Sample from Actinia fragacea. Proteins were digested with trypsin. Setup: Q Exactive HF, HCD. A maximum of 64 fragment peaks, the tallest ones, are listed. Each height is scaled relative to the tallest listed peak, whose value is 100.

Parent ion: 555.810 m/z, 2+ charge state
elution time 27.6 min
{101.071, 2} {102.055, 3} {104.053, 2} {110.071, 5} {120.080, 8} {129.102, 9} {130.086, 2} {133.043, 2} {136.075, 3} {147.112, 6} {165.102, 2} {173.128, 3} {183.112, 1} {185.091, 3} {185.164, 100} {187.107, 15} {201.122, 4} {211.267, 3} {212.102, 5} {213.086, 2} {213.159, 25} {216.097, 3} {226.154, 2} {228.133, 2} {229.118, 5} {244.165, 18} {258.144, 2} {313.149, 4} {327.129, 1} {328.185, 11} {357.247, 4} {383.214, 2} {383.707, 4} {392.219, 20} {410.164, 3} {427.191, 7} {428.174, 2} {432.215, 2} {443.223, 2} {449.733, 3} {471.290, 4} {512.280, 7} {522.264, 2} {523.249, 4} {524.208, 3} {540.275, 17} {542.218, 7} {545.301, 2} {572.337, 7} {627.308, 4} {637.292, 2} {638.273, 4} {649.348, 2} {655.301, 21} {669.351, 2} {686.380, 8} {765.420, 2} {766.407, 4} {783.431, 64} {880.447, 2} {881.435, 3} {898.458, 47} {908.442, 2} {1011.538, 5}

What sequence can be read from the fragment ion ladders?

The precursor at m/z 555.810 with charge 2+ has a neutral mass of 1109.605 Da.

From the C-terminus, the y series, with water plus one proton (19.018) as its origin:
y1 147.112: +128.094 = K
y2 244.165: +97.053 = P
y3 357.247: +113.082 = L/I
y4 471.290: +114.043 = N
y5 572.337: +101.047 = T
y6 686.380: +114.043 = N
y7 783.431: +97.051 = P
y8 898.458: +115.027 = D
y9 1011.538: +113.080 = L/I
From the final y ion to the whole peptide (MH+): 99.07 = V

b series, N-terminal residue first, counted from a proton (1.007):
b2 213.159: +212.152 = maybe L/I + V; order not shown
b3 328.185: +115.026 = D

This spectrum was matched to VIDPNTNLPK, which has a computed mass of 1109.608 Da. Note that the steps do not separate L from I.

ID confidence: 99%
Annotated peaks: {"147.11": "y1", "244.17": "y2", "357.25": "y3", "471.29": "y4", "572.34": "y5", "686.38": "y6", "783.43": "y7", "392.22": "y7++", "898.46": "y8", "449.73": "y8++", "1011.54": "y9", "213.16": "b2", "328.19": "b3", "129.10": "y1-H2O", "130.09": "y1-NH3", "226.15": "y2-H2O", "669.35": "y6-NH3", "765.42": "y7-H2O", "766.41": "y7-NH3", "383.21": "y7-H2O++", "383.71": "y7-NH3++", "880.45": "y8-H2O", "881.44": "y8-NH3", "185.16": "a2", "185.09": "internal DP-CO", "201.12": "internal ID-CO", "212.10": "internal PN", "213.09": "internal DP", "216.10": "internal NT", "228.13": "internal NL", "229.12": "internal ID", "313.15": "internal PNT", "327.13": "internal DPN", "427.19": "internal PNTN", "428.17": "internal DPNT", "443.22": "internal NTNL", "540.28": "internal PNTNL"}